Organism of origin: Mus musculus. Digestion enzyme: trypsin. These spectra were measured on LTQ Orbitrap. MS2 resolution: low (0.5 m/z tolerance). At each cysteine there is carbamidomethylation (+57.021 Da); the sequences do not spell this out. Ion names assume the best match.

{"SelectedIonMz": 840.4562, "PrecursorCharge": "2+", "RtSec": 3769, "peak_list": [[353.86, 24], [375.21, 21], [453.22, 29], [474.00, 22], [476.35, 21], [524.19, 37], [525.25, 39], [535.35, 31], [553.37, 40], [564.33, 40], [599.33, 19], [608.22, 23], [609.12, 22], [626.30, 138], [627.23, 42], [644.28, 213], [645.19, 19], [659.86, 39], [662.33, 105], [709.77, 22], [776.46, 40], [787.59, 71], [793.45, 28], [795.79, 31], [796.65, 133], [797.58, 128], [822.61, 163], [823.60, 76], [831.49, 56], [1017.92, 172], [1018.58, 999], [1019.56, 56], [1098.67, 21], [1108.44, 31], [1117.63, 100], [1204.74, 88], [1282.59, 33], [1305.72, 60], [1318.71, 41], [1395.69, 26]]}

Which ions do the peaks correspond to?
b3 = 375.21; a5 = 535.35; y5 = 564.33; b6-H2O = 644.28; b6-H2O M+1 = 645.19; b6 = 662.33; y7-NH3 = 776.46; y7 = 793.45; prec-H2O^2+ = 831.49; y9 = 1018.58; y9 M+1 = 1019.56; y10 = 1117.63; y11 = 1204.74; b12-H2O = 1282.59; y12 = 1305.72; b13-H2O = 1395.69

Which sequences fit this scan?
CTLTSVPQTQALLNK(+6.02) - secure

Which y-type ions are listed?
y5, y7, y9, y10, y11 and y12.